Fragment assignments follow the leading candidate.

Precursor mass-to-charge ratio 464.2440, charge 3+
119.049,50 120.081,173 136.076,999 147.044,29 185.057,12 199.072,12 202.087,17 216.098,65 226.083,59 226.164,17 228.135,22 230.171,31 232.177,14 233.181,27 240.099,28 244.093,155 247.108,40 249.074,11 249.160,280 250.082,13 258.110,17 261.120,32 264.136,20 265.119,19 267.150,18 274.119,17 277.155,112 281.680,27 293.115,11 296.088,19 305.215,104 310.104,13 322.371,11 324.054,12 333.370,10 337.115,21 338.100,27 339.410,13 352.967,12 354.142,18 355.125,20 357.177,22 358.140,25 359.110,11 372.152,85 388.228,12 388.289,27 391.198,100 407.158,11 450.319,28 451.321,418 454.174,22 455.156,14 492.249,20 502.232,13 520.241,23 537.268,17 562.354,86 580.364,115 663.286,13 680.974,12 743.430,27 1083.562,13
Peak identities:
* 451.321 = y1 +K[TMTpro]
* 226.164 = y1^2+
* 580.364 = y2 +E
* 743.430 = y3 +Y
* 277.155 = b2 +YI
* 391.198 = b3 +N
* 520.241 = b4 +E
* 562.354 = y2-H2O
* 281.680 = y2-H2O^2+
* 502.232 = b4-H2O
* 249.160 = a2
* 492.249 = a4
* 216.098 = int(NE-CO)
* 226.083 = int(NE-H2O)
* 228.135 = int(IN)
* 240.099 = int(EQ-H2O)
* 244.093 = int(NE)
* 258.110 = int(EQ)
* 265.119 = int(YE-CO)
* 293.115 = int(YE)
* 354.142 = int(NEQ-H2O)
* 357.177 = int(INE)
* 372.152 = int(NEQ)
* 136.076 = Imm-Y
* 305.215 = whole tag
Sequences that fit:
#1 YINEQYEK[TMTpro] (very strong)
Molecular formula: C57[13C]7H96N12[15N]2O20 | Calculated mass: 1389.7101 Da | Share of listed intensity explained: 76% | Cleavages seen: 6 of 7 | From protein: Neuronal-specific septin-3 (Septin3, Q9Z1S5) | Position in protein: 145-152 | Neutral mass: 1389.710 Da | Order not fixed by the main ion series: Y1-I2

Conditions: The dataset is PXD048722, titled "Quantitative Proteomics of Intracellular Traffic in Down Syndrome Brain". The biological material was derived from Mus musculus. Sample details: strain: Ts65Dn x B6C3F1 offspring; material: cerebral cortex synaptic fraction; extract: Triton-insoluble synaptic fraction. The digestion used trypsin. The data come from Orbitrap Fusion.